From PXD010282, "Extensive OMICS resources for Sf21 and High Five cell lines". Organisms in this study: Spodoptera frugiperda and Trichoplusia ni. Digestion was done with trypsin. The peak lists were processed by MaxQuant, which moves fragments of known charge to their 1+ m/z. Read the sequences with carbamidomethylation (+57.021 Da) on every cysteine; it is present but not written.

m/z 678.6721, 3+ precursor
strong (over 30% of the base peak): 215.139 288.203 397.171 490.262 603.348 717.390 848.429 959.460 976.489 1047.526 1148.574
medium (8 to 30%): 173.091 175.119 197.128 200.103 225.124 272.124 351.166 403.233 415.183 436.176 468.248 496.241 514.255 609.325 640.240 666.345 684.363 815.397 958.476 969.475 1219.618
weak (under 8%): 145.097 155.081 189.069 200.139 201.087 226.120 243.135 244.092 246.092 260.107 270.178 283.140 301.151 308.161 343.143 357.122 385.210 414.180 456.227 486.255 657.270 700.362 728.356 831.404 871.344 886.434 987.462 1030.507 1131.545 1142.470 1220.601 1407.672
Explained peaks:
145.097  AT-CO internal
155.081  AT-H2O internal
173.091  AT internal
175.119  y1+
189.069  GM internal
200.103  AQ internal
215.139  a2+
225.124  b2-H2O+
243.135  b2+
246.092  MN internal
260.107  QM internal
272.124  GDV internal
283.140  TAQ-H2O internal
288.203  y2+
301.151  TAQ internal
385.210  LGDV internal
397.171  b4-H2O+
403.233  y3+
415.183  b4+
486.255  a5+
490.262  y4+
496.241  b5-H2O+
514.255  b5+
603.348  y5+
609.325  b6-H2O+
666.345  b7-H2O+
684.363  b7+
700.362  y6-NH3+
717.390  y6+
815.397  b8+
831.404  y7-NH3+
848.429  y7+
886.434  b9+
958.476  y8-H2O+
959.460  y8-NH3+
969.475  b10-H2O+
976.489  y8+
1030.507  y9-NH3+
1047.526  y9+
1131.545  y10-NH3+
1148.574  y10+
1219.618  y11+
1407.672  y13+
Proposed sequence: ELGDVLGMATAQMNISDLR, probability 0.99
Modified residues: none | Calculated monoisotopic mass: 2032.9922 Da | Measured neutral mass: 2032.994 Da | Residues the ladder does not order: E1-L2, G3-D4